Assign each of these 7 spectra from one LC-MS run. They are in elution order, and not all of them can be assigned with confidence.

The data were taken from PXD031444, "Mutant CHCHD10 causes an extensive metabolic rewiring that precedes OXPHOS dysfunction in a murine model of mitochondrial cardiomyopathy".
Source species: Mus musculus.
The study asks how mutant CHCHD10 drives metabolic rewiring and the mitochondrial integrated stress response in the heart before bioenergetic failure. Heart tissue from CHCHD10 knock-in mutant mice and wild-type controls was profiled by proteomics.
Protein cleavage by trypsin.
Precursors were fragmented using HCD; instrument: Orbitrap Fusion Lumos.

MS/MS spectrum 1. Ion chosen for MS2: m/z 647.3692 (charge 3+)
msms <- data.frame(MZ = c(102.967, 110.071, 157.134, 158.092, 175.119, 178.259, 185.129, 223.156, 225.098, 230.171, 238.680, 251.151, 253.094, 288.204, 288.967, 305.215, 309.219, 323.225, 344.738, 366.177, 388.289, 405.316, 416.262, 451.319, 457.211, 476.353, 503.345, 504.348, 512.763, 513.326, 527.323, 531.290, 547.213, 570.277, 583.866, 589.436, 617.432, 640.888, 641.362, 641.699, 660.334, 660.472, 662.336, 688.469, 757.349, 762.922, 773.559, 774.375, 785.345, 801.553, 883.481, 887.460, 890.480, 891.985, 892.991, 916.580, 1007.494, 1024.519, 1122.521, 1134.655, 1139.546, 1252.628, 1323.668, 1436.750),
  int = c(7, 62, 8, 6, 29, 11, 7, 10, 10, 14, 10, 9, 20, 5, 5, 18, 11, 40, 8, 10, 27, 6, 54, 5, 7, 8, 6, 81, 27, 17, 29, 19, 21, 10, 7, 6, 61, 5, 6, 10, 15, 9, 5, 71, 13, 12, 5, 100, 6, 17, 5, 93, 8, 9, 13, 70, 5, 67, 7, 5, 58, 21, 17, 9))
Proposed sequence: (tmtpro)-KALAIDHLNEDQLR 0.80; K(tmtpro)ALAIDHLNEDQLR 0.20
These differ only in where the modification sits.
Observed mass: 1939.086 Da
Peak labels for the leading candidate:
  774.375 y6+
  887.460 y7+
  504.348 b2+
  688.469 b4+
  916.580 b6+
  1024.519 y8+
  110.071 imm H
  617.432 b3+
  1139.546 y9+
  416.262 y3+
  175.119 y1+
  527.323 b7++
  512.763 y8++
  1252.628 y10+
  253.094 int. DH
  531.290 y4+
  305.215 whole tag
  1323.668 y11+
  801.553 b5+
  660.334 y5+
  757.349 y6-NH3+
  762.922 b11++
  309.219 b3++
  641.699 precursor-NH3+++
  366.177 int. IDH
  223.156 int. HL-CO
  225.098 int. DH-CO
  570.277 y9++
  660.472 a4+
  251.151 int. HL
  1436.750 y12+
  476.353 a2+
  344.738 b4++
  157.134 int. AL-CO
  583.866 b8++
  185.129 int. AL
  1122.521 y9-NH3+
  589.436 a3+
  641.362 precursor-H2O+++
  158.092 y1-NH3+
  405.316 a1+
  1007.494 y8-NH3+
  640.888 b9++
  288.204 y2+
  662.336 y11++
  773.559 a5+

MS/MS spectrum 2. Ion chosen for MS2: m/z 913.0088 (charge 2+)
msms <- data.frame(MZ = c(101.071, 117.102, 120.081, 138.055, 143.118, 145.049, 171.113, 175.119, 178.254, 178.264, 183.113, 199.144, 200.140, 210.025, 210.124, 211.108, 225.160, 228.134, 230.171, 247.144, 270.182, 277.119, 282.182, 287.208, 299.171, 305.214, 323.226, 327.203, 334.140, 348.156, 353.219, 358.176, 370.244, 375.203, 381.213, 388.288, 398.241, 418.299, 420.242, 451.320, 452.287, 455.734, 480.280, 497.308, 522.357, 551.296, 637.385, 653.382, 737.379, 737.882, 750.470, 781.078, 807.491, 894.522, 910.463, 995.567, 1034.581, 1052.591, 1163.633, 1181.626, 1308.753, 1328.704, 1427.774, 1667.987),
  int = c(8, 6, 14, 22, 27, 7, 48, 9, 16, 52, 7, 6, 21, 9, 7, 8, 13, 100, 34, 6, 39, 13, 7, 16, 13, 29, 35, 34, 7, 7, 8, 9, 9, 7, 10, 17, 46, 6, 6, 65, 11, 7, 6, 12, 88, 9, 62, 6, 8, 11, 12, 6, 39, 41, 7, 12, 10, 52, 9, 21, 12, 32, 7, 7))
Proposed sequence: AVVQVFEGTSGIDAK(tmtpro) 0.99
Intensity explained: 69%
Backbone bonds with an ion: 13 of 14
Observed mass: 1824.003 Da
Order not shown by the fragments: A1-V2
Peak labels:
  228.134 int. VQ
  522.357 y2+
  451.320 y1+
  637.385 y3+
  1052.591 y8+
  171.113 b2+
  398.241 b4+
  894.522 y6+
  270.182 b3+
  807.491 y5+
  327.203 int. VVQ
  1328.704 y10+
  305.214 whole tag
  143.118 a2+
  200.140 int. VQ-CO
  1181.626 y9+
  120.081 imm F
  277.119 int. FE
  750.470 y4+
  497.308 b5+
  995.567 y7+
  1034.581 y8-H2O+
  381.213 b4-NH3+
  1163.633 y9-H2O+
  370.244 a4+
  101.071 imm Q
  375.203 int. QVF
  334.140 int. FEG
  1427.774 y11+
  199.144 int. VV
  480.280 b5-NH3+
  247.144 int. VF

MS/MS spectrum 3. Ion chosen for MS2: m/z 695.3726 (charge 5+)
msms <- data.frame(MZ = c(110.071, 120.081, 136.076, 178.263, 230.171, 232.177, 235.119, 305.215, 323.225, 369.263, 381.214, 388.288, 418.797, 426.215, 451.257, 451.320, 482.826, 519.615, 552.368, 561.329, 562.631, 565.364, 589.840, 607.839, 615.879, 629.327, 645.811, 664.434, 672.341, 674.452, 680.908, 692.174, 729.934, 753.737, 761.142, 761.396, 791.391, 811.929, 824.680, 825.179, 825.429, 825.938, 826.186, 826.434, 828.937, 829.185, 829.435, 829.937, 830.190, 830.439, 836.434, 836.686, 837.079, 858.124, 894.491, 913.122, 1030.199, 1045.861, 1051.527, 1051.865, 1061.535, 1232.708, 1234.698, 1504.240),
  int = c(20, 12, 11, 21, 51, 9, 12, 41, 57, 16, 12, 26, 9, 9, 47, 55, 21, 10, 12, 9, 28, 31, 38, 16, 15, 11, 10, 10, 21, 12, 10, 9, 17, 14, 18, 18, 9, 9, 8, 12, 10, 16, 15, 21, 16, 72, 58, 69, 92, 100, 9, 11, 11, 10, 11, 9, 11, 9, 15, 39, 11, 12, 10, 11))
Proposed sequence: no confident match
Observed mass: 3471.827 Da

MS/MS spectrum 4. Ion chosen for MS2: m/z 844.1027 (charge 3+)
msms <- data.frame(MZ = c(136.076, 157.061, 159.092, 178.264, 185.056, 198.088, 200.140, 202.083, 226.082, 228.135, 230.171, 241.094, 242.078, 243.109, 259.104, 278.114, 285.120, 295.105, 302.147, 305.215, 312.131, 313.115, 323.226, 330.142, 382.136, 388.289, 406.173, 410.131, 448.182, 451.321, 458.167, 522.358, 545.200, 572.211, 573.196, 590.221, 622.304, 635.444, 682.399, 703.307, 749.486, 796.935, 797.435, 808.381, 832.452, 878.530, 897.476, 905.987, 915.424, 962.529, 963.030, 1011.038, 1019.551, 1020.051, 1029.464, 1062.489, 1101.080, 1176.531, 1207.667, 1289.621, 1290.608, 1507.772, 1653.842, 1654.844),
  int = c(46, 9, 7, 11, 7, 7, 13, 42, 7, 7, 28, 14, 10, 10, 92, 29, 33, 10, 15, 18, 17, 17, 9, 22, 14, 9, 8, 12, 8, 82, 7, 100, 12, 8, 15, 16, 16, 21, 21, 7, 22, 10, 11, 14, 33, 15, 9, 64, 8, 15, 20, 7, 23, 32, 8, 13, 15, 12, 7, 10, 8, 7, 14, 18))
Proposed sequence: SNGAYNIFANDRESIENLAK(tmtpro) 0.99
Intensity explained: 73%
Backbone bonds with an ion: 14 of 19
Observed mass: 2529.286 Da
Order not shown by the fragments: S1-N2, N10-D11, R12-I15
Peak labels:
  522.358 y2+
  259.104 b3+
  451.321 y1+
  905.987 y13++
  136.076 imm Y
  202.083 b2+
  832.452 y12++
  1020.051 y15++ M+1
  278.114 int. YN
  1019.551 y15++
  749.486 y4+
  330.142 b4+
  682.399 y9++
  635.444 y3+
  963.030 y14++ M+1
  305.215 whole tag
  312.131 b4-H2O+
  313.115 b4-NH3+
  590.221 b6-NH3+
  302.147 a4+
  1101.080 y16++
  878.530 y5+
  962.529 y14++
  241.094 b3-H2O+
  200.140 int. NI-CO
  797.435 y11++ M+1
  796.935 y11++
  242.078 b3-NH3+
  243.109 int. NGA
  897.476 y13-NH3++
  448.182 int. FAND
  406.173 int. NGAY
  1011.038 y15-NH3++
  185.056 b2-NH3+
  703.307 b7-NH3+
  228.135 int. NI

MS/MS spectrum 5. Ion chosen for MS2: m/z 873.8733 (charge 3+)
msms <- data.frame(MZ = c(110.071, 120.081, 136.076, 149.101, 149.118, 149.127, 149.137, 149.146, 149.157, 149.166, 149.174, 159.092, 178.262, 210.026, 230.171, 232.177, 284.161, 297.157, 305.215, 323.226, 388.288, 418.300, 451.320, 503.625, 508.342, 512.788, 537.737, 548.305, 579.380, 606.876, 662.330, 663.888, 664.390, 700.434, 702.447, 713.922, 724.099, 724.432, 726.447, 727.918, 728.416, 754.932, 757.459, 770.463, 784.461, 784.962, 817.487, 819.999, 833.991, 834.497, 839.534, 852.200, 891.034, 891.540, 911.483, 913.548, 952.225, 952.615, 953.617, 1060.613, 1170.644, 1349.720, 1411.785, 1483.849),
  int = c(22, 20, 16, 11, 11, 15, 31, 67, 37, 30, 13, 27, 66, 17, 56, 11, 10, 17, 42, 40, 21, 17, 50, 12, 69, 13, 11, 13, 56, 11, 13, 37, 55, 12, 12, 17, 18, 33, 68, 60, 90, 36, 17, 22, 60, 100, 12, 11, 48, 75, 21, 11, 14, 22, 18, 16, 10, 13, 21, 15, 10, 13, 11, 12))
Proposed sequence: (tmtpro)-FK(tmtpro)AQQDQLVLIFAGK(tmtpro) as its M+1 isotope 0.99
Intensity explained: 48%
Backbone bonds with an ion: 9 of 14
Observed mass: 2618.598 Da (M+1 peak)
Order not shown by the fragments: F1-D6
Peak labels:
  784.962 b8++ M+1
  728.416 b7++ M+1
  834.497 b9++ M+1
  508.342 y2+
  726.447 y4+
  727.918 b7++
  784.461 b8++
  579.380 y3+
  664.390 b6++ M+1
  451.320 y1+
  833.991 b9++
  305.215 whole tag
  663.888 b6++
  953.617 y6+ M+1
  839.534 y5+
  120.081 imm F
  952.615 y6+

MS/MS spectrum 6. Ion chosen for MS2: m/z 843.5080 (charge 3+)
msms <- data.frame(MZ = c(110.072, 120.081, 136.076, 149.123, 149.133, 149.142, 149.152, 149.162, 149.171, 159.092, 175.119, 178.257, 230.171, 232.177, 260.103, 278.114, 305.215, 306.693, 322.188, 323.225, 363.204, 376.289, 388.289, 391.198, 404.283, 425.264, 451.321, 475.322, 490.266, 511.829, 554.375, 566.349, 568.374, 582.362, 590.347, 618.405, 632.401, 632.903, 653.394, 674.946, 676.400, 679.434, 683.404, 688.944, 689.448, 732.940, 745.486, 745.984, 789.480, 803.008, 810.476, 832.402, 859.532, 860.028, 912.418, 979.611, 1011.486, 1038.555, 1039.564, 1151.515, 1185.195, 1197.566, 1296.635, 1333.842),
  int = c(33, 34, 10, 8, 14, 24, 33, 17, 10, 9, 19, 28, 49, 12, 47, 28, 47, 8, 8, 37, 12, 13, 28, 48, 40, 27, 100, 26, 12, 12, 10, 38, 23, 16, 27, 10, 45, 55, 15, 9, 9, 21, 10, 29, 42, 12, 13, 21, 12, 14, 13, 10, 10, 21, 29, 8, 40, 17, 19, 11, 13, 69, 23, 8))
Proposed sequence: (tmtpro)-VADK(tmtpro)IQLINNMLDK(tmtpro) as its M+1 isotope 0.70; (tmtpro)-VADK(tmtpro)IQLIN(deam)NMLDK(tmtpro) 0.15; (tmtpro)-VADK(tmtpro)IQLINN(deam)MLDK(tmtpro) 0.05
Observed mass: 2527.502 Da (M+1 peak)
Peak labels for the leading candidate:
  451.321 y1+
  632.903 b6++ M+1
  305.215 whole tag
  632.401 b6++
  689.448 b7++ M+1
  404.283 b1+
  566.349 y2+
  688.944 b7++
  590.347 b3+
  475.322 b2+
  568.374 b5++
  860.028 b10++ M+1
  679.434 y3+
  745.984 b8++ M+1
  1039.564 y6+ M+1
  1038.555 y6+
  810.476 y4+
  376.289 a1+
  745.486 b8++
  511.829 b4++
  789.480 int. DK(tmtpro)IQ
  859.532 b10++

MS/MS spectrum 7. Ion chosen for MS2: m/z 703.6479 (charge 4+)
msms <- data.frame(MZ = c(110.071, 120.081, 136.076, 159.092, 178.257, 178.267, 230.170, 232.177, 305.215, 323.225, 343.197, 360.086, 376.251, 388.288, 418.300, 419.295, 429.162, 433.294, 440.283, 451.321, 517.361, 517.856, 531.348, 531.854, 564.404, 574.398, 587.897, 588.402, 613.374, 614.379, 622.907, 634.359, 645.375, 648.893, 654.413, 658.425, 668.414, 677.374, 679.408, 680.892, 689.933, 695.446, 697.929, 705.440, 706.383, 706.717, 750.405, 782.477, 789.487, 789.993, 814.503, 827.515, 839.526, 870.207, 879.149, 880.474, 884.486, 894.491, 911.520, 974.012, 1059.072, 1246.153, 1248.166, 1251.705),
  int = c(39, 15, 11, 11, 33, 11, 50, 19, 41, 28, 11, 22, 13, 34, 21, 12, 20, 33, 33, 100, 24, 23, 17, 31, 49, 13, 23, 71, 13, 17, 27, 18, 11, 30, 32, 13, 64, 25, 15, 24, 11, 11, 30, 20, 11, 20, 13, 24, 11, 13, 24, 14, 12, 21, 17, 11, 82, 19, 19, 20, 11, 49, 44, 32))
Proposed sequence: no peptide assigned
Observed mass: 2810.562 Da